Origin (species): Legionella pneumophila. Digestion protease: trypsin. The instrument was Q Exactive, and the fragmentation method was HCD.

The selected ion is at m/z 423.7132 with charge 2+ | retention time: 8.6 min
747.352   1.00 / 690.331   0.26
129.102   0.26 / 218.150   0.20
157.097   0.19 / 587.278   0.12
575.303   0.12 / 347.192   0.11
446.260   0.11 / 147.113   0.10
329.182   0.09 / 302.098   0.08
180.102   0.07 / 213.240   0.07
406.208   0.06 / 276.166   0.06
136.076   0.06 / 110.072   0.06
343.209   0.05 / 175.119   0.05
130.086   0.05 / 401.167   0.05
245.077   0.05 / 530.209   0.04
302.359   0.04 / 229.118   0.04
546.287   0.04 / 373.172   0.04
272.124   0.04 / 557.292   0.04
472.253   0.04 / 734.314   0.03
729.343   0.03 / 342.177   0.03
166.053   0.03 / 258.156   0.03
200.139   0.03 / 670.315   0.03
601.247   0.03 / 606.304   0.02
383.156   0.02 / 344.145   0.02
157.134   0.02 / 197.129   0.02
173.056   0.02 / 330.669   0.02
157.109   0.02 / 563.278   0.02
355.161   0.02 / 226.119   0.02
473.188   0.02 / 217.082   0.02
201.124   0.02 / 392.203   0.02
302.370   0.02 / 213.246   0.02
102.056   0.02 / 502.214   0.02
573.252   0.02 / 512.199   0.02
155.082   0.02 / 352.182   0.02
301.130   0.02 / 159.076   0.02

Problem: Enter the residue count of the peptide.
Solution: It contains 8 residues.

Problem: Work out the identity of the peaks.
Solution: 147.113 [y1 +K]; 218.150 [y2 +A]; 347.192 [y3 +E]; 446.260 [y4 +V]; 575.303 [y5 +E]; 690.331 [y6 +D]; 747.352 [y7 +G]; 157.097 [b2 +VG]; 272.124 [b3 +D]; 401.167 [b4 +E]; 130.086 [y1-NH3]; 200.139 [y2-H2O]; 201.124 [y2-NH3]; 329.182 [y3-H2O]; 557.292 [y5-H2O]; 729.343 [y7-H2O]; 383.156 [b4-H2O]; 129.102 [a2]; 373.172 [a4]; 173.056 [int GD]; 217.082 [int DE-CO]; 229.118 [int EV]; 245.077 [int DE]; 302.098 [int GDE]; 344.145 [int DEV]; 473.188 [int DEVE]; 102.056 [Imm-E]

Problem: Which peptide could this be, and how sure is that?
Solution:
- VGDEVEAK (0.99)

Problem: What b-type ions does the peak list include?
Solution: b2, b3 and b4.

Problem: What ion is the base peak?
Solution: The peak at m/z 747.352 belongs to y7, i.e. the last 7 residues (GDEVEAK), charge 1+.

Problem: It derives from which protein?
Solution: 30S ribosomal protein S1 (rpsA, A0A0C9PEH3), residues 497 to 504; the same sequence is also encoded elsewhere (other genes: 1).

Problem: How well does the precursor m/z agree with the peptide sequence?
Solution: The calculated m/z equals 423.7138; accordingly, the error equals -1.4 ppm.